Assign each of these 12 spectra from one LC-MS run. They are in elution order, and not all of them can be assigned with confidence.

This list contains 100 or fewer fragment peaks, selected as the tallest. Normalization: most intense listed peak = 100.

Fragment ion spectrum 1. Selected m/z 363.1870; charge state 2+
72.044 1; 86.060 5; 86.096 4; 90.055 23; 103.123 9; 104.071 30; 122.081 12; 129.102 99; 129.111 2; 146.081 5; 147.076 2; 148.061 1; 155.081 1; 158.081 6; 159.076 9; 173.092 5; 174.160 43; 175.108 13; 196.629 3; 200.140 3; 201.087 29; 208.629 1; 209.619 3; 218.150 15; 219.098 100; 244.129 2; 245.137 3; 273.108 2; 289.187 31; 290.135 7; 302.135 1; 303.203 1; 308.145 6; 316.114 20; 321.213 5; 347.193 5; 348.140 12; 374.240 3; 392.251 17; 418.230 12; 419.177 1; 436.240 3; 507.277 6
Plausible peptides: not identified

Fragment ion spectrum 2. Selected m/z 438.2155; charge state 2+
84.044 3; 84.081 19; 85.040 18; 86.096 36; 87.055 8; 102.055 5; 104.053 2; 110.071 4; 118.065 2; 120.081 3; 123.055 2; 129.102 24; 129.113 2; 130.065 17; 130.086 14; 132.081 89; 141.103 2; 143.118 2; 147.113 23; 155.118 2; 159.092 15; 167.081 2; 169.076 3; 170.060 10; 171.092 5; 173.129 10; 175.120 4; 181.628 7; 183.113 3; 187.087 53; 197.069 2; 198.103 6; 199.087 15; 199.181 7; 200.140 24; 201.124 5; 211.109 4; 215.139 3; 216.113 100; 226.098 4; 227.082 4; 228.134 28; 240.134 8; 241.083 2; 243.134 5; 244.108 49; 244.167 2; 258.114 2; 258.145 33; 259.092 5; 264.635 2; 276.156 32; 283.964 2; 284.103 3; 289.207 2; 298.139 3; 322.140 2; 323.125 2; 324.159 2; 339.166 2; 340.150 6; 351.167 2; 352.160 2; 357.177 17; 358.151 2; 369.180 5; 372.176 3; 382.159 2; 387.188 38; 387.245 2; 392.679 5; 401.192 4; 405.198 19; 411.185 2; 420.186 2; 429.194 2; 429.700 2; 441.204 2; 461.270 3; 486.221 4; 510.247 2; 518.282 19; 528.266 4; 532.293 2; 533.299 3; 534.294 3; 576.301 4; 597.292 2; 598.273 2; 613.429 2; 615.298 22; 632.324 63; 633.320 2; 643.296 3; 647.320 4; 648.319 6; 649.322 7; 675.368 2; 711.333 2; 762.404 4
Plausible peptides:
* GWNLEEK, probability 0.80
Fragment assignments: 84.044 (imm E-H2O) | 84.081 (imm K-NH3) | 86.096 (imm L/I) | 87.055 (imm N) | 102.055 (imm E) | 129.102 (y1-H2O+) | 130.086 (y1-NH3+) | 147.113 (y1+) | 159.092 (imm W) | 200.140 (NL-CO internal) | 215.139 (LE-CO internal) | 216.113 (a2+) | 226.098 (b2-H2O+) | 228.134 (NL internal) | 241.083 (EE-H2O internal) | 243.134 (LE internal) | 244.108 (b2+) | 258.145 (y2-H2O+) | 259.092 (EE internal) | 276.156 (y2+) | 339.166 (NLE-H2O internal) | 357.177 (NLE internal) | 358.151 (b3+) | 372.176 (LEE internal) | 387.188 (y3-H2O+) | 401.192 (y6-NH3++) | 405.198 (y3+) | 429.700 (parent-NH3++) | 486.221 (NLEE internal) | 518.282 (y4+) | 615.298 (y5-NH3+) | 632.324 (y5+)

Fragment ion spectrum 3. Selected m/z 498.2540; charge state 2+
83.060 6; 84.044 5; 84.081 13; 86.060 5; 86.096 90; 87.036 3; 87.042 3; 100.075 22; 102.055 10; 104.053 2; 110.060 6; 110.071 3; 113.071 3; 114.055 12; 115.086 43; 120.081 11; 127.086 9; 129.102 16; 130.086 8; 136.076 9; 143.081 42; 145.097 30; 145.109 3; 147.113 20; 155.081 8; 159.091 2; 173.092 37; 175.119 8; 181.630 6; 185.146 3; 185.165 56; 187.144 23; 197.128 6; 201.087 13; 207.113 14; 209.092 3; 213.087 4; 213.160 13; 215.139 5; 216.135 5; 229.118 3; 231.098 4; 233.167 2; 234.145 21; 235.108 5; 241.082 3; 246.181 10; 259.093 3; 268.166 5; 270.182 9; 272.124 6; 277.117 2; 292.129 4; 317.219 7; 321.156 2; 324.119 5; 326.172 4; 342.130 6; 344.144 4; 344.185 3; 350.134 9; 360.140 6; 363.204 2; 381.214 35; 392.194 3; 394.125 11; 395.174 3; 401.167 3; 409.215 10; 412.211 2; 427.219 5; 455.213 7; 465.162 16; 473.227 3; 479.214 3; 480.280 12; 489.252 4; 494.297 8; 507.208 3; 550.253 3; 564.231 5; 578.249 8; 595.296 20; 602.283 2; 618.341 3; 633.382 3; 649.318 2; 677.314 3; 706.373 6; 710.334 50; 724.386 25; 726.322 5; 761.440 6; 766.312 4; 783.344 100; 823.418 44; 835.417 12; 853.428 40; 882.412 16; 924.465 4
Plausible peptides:
* ATLDDYAVK, probability 0.95
Matched intensity: 35%; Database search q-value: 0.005
Fragment assignments: 84.081 (imm K-NH3) | 86.096 (imm L/I) | 129.102 (y1-H2O+) | 130.086 (y1-NH3+) | 136.076 (imm Y) | 145.097 (a2+) | 147.113 (y1+) | 155.081 (b2-H2O+) | 173.092 (b2+) | 246.181 (y2+) | 268.166 (b3-H2O+) | 317.219 (y3+) | 344.144 (LDD internal) | 350.134 (DYA internal) | 394.125 (DDY internal) | 412.211 (y7++) | 465.162 (DDYA internal) | 480.280 (y4+) | 489.252 (parent-H2O++) | 507.208 (LDDY internal) | 710.334 (y6+) | 823.418 (y7+) | 924.465 (y8+)

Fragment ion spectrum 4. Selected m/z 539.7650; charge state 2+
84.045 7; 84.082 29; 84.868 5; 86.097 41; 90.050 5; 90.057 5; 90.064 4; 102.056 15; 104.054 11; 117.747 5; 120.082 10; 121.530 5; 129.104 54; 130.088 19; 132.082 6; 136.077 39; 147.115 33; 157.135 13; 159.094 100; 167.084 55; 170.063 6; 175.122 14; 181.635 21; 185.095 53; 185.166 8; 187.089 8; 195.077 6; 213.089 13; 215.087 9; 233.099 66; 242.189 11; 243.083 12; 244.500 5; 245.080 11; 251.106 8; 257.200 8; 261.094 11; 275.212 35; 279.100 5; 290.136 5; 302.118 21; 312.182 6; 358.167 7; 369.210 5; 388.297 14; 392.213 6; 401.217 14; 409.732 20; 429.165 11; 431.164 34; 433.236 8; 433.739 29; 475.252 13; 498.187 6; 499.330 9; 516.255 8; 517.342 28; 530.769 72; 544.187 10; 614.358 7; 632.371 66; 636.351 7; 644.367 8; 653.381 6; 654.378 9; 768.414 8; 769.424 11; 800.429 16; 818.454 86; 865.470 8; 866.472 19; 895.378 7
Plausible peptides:
* EMWDEIKK, probability 0.99
Matched intensity: 64%; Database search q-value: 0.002
Fragment assignments: 84.045 (imm E-H2O) | 84.082 (imm K-NH3) | 86.097 (imm L/I) | 102.056 (a1+) | 104.054 (imm M) | 129.104 (y1-H2O+) | 130.088 (y1-NH3+) | 147.115 (y1+) | 159.094 (imm W) | 233.099 (a2+) | 242.189 (IK internal) | 243.083 (b2-H2O+) | 245.080 (DE internal) | 257.200 (y2-H2O+) | 261.094 (b2+) | 275.212 (y2+) | 302.118 (WD internal) | 358.167 (DEI internal) | 388.297 (y3+) | 401.217 (y6-NH3++) | 409.732 (y6++) | 429.165 (b3-H2O+) | 431.164 (WDE internal) | 475.252 (y7++) | 499.330 (y4-H2O+) | 517.342 (y4+) | 530.769 (parent-H2O++) | 614.358 (y5-H2O+) | 632.371 (y5+) | 818.454 (y6+)

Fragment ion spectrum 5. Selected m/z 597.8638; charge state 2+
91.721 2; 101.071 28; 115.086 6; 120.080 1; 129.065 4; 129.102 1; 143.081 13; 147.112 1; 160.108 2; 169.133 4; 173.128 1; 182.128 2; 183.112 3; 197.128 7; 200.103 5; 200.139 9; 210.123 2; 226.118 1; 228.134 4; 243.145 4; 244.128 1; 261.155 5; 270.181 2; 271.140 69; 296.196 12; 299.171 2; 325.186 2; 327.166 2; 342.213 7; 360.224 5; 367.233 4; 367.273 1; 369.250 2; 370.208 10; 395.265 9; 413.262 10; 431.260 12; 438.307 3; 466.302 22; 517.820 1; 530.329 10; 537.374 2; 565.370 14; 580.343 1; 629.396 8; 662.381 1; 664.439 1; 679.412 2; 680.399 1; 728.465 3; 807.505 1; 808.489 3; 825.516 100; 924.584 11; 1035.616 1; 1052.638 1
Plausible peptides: unknown

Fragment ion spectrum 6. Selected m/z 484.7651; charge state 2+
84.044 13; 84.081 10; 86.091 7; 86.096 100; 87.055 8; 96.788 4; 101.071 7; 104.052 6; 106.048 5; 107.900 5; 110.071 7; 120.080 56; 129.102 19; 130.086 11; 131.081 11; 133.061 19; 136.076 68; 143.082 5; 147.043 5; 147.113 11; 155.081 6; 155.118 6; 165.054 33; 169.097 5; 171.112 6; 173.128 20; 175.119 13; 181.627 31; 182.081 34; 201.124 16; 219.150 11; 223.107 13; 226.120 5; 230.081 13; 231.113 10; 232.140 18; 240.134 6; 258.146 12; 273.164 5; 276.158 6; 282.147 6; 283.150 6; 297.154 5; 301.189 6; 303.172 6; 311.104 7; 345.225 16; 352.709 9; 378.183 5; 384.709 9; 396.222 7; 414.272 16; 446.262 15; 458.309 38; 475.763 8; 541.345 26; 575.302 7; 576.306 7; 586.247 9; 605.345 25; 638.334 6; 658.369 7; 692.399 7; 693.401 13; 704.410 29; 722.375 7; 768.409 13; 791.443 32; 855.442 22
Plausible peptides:
* LSYM(+15.99)LIGR, probability 0.98
Matched intensity: 47%; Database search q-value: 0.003
Fragment assignments: 86.096 (imm L/I) | 104.052 (imm M) | 136.076 (imm Y) | 173.128 (a2+) | 175.119 (y1+) | 201.124 (b2+) | 232.140 (y2+) | 303.172 (y5++) | 345.225 (y3+) | 352.709 (y6-CH4SO++) | 384.709 (y6++) | 458.309 (y4+) | 475.763 (parent-H2O++) | 541.345 (y5-CH4SO+) | 605.345 (y5+) | 704.410 (y6-CH4SO+) | 768.409 (y6+) | 791.443 (y7-CH4SO+) | 855.442 (y7+)

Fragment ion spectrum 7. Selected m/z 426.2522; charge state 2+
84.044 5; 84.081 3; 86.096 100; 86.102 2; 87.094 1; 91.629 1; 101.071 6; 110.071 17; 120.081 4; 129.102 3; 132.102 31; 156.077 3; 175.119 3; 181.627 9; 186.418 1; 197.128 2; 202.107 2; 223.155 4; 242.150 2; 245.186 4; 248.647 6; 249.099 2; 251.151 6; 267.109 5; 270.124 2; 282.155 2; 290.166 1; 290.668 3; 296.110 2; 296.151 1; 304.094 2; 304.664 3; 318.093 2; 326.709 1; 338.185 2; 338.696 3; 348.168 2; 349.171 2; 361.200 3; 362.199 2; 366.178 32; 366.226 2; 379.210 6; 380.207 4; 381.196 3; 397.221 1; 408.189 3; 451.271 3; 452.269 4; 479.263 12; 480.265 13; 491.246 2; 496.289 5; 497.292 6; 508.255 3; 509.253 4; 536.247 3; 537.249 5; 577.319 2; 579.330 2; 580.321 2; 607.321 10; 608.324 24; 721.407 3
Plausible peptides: no reliable match

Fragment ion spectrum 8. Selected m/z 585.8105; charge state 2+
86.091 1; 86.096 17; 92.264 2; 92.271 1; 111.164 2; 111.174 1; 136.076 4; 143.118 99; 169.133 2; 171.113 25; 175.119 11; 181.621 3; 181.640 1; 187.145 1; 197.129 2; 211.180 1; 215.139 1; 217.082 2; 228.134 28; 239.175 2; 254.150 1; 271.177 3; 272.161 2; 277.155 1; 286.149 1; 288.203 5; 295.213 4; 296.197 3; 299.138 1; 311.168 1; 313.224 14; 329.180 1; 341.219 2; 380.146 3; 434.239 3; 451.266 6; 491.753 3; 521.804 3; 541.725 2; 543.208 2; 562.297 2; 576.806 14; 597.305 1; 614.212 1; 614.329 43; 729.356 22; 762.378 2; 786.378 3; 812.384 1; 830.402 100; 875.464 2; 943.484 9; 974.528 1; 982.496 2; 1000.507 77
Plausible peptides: no reliable match

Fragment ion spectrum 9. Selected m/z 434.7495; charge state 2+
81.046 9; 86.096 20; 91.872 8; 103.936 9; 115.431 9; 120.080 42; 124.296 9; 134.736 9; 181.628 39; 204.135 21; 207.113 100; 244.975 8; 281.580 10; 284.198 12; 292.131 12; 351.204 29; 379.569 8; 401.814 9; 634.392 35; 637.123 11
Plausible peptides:
* SFGLIFGK, probability 0.70
Fragment assignments: 86.096 (imm L/I) | 120.080 (imm F) | 204.135 (y2+) | 207.113 (a2+) | 284.198 (GLI internal) | 292.131 (b3+) | 351.204 (y3+) | 634.392 (y6+)

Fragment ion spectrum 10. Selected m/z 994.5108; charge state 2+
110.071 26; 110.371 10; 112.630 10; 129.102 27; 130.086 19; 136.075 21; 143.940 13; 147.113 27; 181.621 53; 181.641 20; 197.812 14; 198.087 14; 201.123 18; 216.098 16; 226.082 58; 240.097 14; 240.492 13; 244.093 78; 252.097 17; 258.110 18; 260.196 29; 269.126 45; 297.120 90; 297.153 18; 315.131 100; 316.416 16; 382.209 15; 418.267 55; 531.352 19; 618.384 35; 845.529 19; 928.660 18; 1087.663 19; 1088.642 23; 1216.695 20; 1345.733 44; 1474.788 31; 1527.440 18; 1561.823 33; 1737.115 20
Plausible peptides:
* ENALSEEQLENLSLSAIK, probability 0.90
Matched intensity: 52%; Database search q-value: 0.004
Fragment assignments: 129.102 (y1-H2O+) | 130.086 (y1-NH3+) | 147.113 (y1+) | 201.123 (LS internal) | 216.098 (a2+) | 226.082 (b2-H2O+) | 240.097 (EQ-H2O internal) | 244.093 (b2+) | 258.110 (EQ internal) | 260.196 (y2+) | 297.120 (b3-H2O+) | 315.131 (b3+) | 418.267 (y4+) | 531.352 (y5+) | 618.384 (y6+)

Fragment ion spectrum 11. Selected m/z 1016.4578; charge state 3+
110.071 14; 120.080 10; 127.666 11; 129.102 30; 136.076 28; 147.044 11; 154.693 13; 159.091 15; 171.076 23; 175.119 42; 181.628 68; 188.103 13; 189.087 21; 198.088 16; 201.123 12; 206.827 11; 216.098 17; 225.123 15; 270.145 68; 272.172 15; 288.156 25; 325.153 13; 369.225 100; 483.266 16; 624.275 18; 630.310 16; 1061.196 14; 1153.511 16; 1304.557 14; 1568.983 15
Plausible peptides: unassigned

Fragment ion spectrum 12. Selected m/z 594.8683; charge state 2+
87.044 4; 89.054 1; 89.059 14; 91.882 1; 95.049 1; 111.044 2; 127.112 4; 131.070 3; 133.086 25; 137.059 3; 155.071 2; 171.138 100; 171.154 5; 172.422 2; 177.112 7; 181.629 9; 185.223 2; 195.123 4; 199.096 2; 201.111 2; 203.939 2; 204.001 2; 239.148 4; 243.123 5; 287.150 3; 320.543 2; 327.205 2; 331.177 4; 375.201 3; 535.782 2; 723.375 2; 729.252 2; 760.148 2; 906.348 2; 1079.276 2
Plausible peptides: no peptide assigned

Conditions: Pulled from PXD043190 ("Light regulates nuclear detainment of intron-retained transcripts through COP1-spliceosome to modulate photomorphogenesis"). Material from Arabidopsis thaliana was analysed. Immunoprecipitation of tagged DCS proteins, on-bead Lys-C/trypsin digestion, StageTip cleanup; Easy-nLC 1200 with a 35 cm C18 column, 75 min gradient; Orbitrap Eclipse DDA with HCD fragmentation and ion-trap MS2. Recorded for this sample: genotype: DCS3 overexpression (HA tag); treatment: immunoprecipitation bait DCS3 (HA tag). The proteins underwent trypsin digestion. MS/MS fragmentation: HCD.